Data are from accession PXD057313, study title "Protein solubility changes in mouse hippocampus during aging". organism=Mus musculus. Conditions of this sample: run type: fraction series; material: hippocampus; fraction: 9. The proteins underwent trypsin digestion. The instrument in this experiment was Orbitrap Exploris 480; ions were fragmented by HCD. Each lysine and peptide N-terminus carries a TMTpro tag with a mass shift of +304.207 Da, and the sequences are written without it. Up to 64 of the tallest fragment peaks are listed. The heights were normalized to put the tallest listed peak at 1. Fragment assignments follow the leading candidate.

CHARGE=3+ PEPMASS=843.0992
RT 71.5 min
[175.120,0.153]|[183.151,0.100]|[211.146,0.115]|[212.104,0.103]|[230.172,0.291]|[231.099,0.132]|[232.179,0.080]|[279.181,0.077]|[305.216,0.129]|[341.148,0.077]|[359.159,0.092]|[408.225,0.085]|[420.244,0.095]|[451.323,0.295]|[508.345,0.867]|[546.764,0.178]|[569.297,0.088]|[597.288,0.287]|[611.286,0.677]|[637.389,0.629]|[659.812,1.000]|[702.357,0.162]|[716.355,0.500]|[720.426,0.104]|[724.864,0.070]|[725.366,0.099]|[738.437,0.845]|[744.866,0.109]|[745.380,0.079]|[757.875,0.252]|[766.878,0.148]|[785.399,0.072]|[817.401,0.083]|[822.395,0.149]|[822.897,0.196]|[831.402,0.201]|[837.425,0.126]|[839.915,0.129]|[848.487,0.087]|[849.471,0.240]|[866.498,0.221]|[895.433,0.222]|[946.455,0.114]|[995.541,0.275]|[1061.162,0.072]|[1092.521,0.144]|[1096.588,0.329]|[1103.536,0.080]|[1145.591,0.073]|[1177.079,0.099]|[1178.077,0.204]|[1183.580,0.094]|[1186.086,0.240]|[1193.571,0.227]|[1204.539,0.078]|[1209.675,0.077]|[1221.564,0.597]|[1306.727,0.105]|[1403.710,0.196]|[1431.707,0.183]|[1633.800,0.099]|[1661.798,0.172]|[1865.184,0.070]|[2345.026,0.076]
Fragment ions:
- 451.323: y1 +K
- 508.345: y2 +G
- 637.389: y3 +E
- 738.437: y4 +T
- 866.498: y5 +Q
- 995.541: y6 +E
- 1096.588: y7 +T
- 1209.675: y8 +L
- 1306.727: y9 +P
- 420.244: b1 +D
- 1092.521: b6
- 546.764: b6 2+
- 1221.564: b7 +E
- 611.286: b7 2+
- 659.812: b8 2+ +P
- 1431.707: b9 +L
- 716.355: b9 2+
- 766.878: b10 2+ +T
- 1661.798: b11 +E
- 831.402: b11 2+
- 895.433: b12 2+ +Q
- 720.426: y4-H2O
- 848.487: y5-H2O
- 849.471: y5-NH3
- 817.401: b4-NH3
- 946.455: b5-NH3
- 1204.539: b7-NH3
- 757.875: b10-H2O 2+
- 822.395: b11-H2O 2+
- 1193.571: a7
- 1403.710: a9
- 1633.800: a11
- 837.425: prec-NH3 3+
- 183.151: int(PL-CO)
- 211.146: int(PL)
- 231.099: int(TE)
- 341.148: int(TEQ-H2O)
- 359.159: int(TEQ)
- 569.297: int(PLTEQ)
- 305.216: intact tag
- 822.897: b11-H2O 2+ M+1
Candidate: DREEEEEPLTEQTEGK
Confidence: 99%
PTMs: only the fixed ones
Error: +6.9 ppm
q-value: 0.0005
Protein's organism: Mus musculus
Neutral mass: 2526.276 Da
Stretches of unproven order: R2-E6